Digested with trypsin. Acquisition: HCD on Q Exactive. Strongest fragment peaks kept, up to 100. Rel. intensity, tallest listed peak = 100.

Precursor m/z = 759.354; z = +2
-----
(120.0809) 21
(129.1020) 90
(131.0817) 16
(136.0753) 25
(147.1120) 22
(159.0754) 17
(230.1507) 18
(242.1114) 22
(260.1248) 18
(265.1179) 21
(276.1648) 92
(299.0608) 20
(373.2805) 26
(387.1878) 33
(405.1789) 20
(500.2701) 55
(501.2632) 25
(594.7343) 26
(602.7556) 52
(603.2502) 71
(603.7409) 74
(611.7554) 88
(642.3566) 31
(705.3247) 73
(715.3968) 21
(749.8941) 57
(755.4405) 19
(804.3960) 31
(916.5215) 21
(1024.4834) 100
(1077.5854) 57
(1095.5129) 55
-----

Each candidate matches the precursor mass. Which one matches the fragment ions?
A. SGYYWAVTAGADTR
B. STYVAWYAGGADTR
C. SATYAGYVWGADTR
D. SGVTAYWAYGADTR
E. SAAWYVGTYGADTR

C, namely SATYAGYVWGADTR. Matching the b and y ions to the spectrum gives 1 for A, 1 for B, 7 for C, 1 for D and 2 for E.

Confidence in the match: 0.99
Assignments: 276.16: y2; 705.32: y6; 804.40: y7; 1024.48: y9; 1095.51: y10; 159.08: b2; 260.12: b3; 242.11: b3-H2O; 405.18: b4-H2O; 131.08: a2; 136.08: Imm-Y